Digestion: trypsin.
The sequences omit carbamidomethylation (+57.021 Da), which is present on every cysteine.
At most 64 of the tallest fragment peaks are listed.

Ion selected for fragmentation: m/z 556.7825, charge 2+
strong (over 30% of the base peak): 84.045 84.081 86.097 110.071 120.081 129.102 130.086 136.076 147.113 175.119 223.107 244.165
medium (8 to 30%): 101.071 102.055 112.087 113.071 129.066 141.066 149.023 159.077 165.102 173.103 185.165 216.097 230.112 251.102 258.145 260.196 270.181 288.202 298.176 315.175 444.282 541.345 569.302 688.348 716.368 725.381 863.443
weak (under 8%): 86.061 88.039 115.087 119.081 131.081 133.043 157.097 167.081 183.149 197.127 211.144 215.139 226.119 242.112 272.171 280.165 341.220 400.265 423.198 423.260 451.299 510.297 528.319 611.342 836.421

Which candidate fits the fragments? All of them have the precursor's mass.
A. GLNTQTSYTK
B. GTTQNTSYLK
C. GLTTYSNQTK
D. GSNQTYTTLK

GTTQNTSYLK, candidate B.

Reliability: almost certain
Peak identities:
84.045	immonium Q-NH3
84.081	immonium K-NH3
86.097	immonium L/I
101.071	immonium Q
129.102	y1-H2O
130.086	y1-NH3
131.081	a2
136.076	immonium Y
141.066	b2-H2O
147.113	y1
159.077	b2
242.112	b3-H2O
260.196	y2
423.260	y3
510.297	y4
611.342	y5
725.381	y6
836.421	y7-NH3